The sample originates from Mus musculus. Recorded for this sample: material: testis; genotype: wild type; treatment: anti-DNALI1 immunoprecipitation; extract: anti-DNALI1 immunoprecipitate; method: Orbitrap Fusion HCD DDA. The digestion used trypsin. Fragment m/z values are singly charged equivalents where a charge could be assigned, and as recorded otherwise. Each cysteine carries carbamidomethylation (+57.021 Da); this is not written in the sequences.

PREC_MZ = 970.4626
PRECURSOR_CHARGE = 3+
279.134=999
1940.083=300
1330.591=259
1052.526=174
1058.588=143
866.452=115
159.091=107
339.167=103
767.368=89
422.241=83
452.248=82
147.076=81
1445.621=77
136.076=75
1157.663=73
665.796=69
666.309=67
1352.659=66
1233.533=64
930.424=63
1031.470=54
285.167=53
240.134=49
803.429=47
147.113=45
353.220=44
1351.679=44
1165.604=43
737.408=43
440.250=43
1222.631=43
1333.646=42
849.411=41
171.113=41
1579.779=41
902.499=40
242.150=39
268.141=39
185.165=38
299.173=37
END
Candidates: not identified
Observed mass: 2908.366 Da